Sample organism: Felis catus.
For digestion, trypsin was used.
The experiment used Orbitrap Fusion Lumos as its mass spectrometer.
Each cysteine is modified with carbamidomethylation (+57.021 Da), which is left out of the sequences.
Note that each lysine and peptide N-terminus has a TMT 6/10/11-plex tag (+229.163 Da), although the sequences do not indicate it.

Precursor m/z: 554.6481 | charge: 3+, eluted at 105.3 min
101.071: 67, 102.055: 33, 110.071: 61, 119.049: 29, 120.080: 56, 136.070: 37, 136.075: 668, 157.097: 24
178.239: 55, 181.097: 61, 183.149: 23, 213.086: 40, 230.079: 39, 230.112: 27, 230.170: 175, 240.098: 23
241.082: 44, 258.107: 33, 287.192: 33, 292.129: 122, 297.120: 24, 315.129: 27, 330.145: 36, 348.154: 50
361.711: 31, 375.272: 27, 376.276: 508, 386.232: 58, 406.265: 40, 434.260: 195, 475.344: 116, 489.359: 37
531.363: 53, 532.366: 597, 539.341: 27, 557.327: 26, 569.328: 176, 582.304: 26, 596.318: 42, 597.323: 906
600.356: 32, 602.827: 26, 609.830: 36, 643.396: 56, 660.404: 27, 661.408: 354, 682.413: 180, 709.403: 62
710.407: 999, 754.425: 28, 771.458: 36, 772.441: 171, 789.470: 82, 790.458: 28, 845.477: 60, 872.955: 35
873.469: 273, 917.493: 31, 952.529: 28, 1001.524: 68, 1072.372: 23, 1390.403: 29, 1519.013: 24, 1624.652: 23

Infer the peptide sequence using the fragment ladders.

Precursor m/z 554.6481 at 3+ works out to 1660.922 Da neutral mass.

y ladder as read from the C-terminus, with water plus a proton (19.018) as the base:
y1 376.276: +357.258 = K(+229.16)
y2 475.344: +99.068 = V
y3 532.366: +57.022 = G
y4 661.408: +129.042 = E
y5 789.470: +128.062 = Q
y6 952.529: +163.059 = Y
Last y ion to MH+: 709.40 = a gap, left open

b series, read from the N-terminus, starting from a proton (1.007):
b1 287.192: +286.185 = G with the terminal +229.16
b2 434.260: +147.068 = F
b3 597.323: +163.063 = Y
b4 710.407: +113.084 = L/I
b5 873.469: +163.062 = Y
b6 1001.524: +128.055 = Q

GFYIYQEGVK, calculated mass 1660.923 Da, is the peptide that was matched. The steps do not tell L from I, so the letters chosen there are not shown by the ladders.

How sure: secure, 99%
Marked peaks: imm. Q at 101.07, imm. E at 102.06, imm. F at 120.08, imm. Y at 136.08, internal-GV at 157.10, internal-QE-CO at 230.11, whole tag at 230.17, internal-QE-H2O at 240.10, internal-QE at 258.11, b1 at 287.19, internal-YQ at 292.13, internal-QEG-H2O at 297.12, internal-QEG at 315.13, y1 at 376.28, y5-H2O^2 at 386.23, a2 at 406.27, b2 at 434.26, y2 at 475.34, y3 at 532.37, a3 at 569.33, b3 at 597.32, y4-H2O at 643.40, y4 at 661.41, a4 at 682.41, b4 at 710.41, y5-H2O at 771.46, y5-NH3 at 772.44, y5 at 789.47, a5 at 845.48, b5 at 873.47, y6 at 952.53, b6 at 1001.52